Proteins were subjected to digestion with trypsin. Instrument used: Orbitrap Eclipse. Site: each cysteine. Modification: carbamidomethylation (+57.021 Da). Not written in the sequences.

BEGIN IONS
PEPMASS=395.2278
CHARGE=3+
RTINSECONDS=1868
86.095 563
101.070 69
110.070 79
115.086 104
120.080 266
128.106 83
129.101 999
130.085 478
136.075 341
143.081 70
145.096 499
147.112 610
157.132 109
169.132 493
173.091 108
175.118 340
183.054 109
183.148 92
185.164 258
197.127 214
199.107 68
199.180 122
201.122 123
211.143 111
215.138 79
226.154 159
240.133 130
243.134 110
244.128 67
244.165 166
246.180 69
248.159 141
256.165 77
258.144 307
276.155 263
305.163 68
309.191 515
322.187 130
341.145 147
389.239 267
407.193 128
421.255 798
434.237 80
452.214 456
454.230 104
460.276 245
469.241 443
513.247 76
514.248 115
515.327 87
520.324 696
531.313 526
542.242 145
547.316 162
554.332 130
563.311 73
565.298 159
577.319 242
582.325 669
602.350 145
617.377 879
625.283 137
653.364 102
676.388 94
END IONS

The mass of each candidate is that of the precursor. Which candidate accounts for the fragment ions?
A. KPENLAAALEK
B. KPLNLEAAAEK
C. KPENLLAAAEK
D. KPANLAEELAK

Candidate A. The b and y ion matches total 10 for A, 3 for B, 6 for C and 3 for D.

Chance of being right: 99%
Identified fragments:
ion	m/z
imm(L/I)	86.095
y1-H2O	129.101
y1-NH3	130.085
y1	147.112
b2	226.154
internal LAA	256.165
y2-H2O	258.144
y2	276.155
internal PEN	341.145
y3	389.239
b4-NH3	452.214
internal PENL	454.230
y4	460.276
b4	469.241
y5	531.313
a5	554.332
b5-NH3	565.298
b5	582.325
y6	602.350
b6	653.364